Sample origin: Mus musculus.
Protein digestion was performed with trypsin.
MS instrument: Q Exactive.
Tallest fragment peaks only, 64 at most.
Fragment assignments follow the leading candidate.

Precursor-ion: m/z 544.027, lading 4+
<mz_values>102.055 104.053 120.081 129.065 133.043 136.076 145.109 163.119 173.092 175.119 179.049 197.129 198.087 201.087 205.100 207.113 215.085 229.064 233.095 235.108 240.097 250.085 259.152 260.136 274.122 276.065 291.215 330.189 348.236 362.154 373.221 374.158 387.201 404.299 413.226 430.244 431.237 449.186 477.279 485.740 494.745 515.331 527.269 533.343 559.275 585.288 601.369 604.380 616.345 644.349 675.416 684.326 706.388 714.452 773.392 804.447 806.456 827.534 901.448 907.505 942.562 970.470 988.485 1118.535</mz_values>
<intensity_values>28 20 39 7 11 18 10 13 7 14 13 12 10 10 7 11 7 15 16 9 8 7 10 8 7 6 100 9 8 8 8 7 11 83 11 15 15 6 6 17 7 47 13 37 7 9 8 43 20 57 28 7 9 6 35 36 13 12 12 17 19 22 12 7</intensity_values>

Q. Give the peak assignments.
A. 291.22 y_1 +K(itraq4); 404.30 y_2 +I; 533.34 y_3 +E; 604.38 y_4 +A; 675.42 y_5 +A; 806.46 y_6 +M; 907.51 y_7 +T; 259.15 b_1 +(itraq4)-N; 330.19 b_2 +A; 431.24 b_3 +T; 644.35 b_5 +NV; 773.39 b_6 +E; 901.45 b_7 +Q; 988.49 b_8 +S; 515.33 y_3-H2O; 413.23 b_3-H2O; 527.27 b_4-H2O; 970.47 b_8-H2O; 173.09 internal AT; 201.09 internal AE; 205.10 internal MT-CO; 207.11 internal SF-CO; 215.09 internal MT-H2O; 233.10 internal MT; 235.11 internal SF; 274.12 internal MAA; 102.06 Imm-E; 104.05 Imm-M; 120.08 Imm-F; 145.11 whole tag

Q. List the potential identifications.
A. (itraq4)-NATNVEQSFMTMAAEIK(itraq4) [0.99]

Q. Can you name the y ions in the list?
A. y1, y2, y3, y4, y5, y6 and y7.

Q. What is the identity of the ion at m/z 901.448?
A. Peak m/z 901.448 -> b_7: the first 7 residues (NATNVEQ), charge 1+.

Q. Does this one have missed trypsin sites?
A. No.

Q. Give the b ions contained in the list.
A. b1, b2, b3, b5, b6, b7 and b8.